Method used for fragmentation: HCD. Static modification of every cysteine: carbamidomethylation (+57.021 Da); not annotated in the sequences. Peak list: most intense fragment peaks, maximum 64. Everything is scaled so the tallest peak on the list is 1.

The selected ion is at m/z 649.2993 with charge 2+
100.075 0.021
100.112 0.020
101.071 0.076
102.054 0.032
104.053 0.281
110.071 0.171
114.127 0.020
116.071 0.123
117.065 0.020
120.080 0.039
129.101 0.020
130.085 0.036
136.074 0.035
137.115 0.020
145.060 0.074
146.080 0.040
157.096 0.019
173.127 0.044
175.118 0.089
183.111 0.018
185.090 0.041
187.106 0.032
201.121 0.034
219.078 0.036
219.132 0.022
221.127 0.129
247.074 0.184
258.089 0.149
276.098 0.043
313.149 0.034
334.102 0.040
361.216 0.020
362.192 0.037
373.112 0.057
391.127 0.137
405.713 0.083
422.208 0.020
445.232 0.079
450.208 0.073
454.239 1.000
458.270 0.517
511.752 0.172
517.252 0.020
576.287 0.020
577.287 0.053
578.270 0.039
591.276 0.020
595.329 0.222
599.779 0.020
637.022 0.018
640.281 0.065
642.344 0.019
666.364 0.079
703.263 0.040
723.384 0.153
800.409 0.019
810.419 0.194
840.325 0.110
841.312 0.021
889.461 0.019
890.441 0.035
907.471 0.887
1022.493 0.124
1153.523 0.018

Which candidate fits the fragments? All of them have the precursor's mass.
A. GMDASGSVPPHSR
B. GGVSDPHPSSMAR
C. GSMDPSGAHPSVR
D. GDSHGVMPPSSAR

GSMDPSGAHPSVR, choice C. Matched b and y ions per candidate: 1 for A, 1 for B, 18 for C and 1 for D.

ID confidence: high
Peaks accounted for:
y9^2: 454.239
y9: 907.471
y4: 458.270
immonium M: 104.053
y5: 595.329
y8: 810.419
MD internal: 247.074
y10^2: 511.752
immonium H: 110.071
y7: 723.384
b3-H2O: 258.089
b4: 391.127
y10: 1022.493
b9: 840.325
y1: 175.118
y8^2: 405.713
y9-H2O^2: 445.232
y6: 666.364
b2: 145.060
PSGAH internal: 450.208
b4-H2O: 373.112
b3: 276.098
PS internal: 185.090
b8: 703.263
y7^2: 362.192
SM internal: 219.078
y9-NH3: 890.441
PSGA internal: 313.149
SV internal: 187.106
a2: 117.065
y3: 361.216
y9-H2O: 889.461
PS-CO internal: 157.096